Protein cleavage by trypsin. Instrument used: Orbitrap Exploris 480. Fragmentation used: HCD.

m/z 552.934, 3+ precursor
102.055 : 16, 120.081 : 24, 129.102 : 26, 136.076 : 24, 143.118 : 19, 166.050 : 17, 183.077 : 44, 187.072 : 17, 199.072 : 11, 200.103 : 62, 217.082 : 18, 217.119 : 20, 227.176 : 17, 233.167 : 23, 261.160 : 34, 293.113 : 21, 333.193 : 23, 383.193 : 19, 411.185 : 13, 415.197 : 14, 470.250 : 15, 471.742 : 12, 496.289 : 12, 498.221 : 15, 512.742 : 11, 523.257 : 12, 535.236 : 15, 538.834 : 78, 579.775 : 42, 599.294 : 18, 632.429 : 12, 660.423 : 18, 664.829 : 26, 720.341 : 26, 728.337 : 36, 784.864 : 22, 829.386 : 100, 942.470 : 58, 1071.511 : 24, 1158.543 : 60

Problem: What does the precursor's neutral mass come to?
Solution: 1655.780 Da, i.e. (m/z − 1.00728) × 3.

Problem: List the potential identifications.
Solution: AQEGISELTEEHWK - high

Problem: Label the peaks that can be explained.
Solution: 333.193 is y2, 470.250 is y3, 599.294 is y4, 728.337 is y5, 829.386 is y6, 415.197 is y6 2+, 942.470 is y7, 471.742 is y7 2+, 1071.511 is y8, 1158.543 is y9, 579.775 is y9 2+, 664.829 is y11 2+, 200.103 is b2, 129.102 is y1-H2O, 720.341 is y12-H2O 2+, 784.864 is y13-NH3 2+, 183.077 is b2-NH3, 187.072 is int EG, 199.072 is int SE-H2O, 217.082 is int SE, 102.055 is Imm-E

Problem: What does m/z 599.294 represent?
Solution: The signal at m/z 599.294 corresponds to y4, namely the last 4 residues (EHWK), charge 1+.

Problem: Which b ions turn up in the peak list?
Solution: b2.

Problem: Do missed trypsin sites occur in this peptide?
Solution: Count: 0.

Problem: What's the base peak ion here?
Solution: m/z 829.386: y6, the last 6 residues (TEEHWK), charge 1+.